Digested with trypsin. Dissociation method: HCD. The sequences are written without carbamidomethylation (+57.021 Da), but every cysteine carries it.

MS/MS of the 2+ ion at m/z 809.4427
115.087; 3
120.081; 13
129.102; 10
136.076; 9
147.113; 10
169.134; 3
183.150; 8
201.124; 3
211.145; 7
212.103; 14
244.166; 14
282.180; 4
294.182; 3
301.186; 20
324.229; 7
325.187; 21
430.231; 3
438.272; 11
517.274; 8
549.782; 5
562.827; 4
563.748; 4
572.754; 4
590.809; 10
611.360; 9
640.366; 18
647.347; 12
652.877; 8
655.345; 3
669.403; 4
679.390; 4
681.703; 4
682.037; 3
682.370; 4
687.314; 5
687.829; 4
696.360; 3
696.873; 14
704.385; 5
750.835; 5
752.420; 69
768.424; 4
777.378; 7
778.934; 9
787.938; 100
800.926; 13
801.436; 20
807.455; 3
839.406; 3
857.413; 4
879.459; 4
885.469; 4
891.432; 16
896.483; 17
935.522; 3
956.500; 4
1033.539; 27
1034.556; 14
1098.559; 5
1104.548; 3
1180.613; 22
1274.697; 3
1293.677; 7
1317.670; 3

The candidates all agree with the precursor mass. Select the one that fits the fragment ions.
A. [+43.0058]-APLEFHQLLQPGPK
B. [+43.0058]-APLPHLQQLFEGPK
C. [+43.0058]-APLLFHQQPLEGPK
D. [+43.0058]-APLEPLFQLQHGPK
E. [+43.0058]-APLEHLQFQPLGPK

Choose C, [+43.0058]-APLLFHQQPLEGPK.

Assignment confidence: 99%
Explained peaks:
ion	m/z
immonium F	120.081
y1-H2O	129.102
y1	147.113
int. PL-CO	183.150
int. PL	211.145
b2	212.103
y2	244.166
y3	301.186
int. PLL	324.229
b3	325.187
y4	430.231
b4	438.272
y9++	517.274
y10++	590.809
y6	640.366
y11++	647.347
b6-H2O	704.385
y13++	752.420
y7	768.424
parent-NH3++	800.926
y8-NH3	879.459
y8	896.483
y9	1033.539
y10	1180.613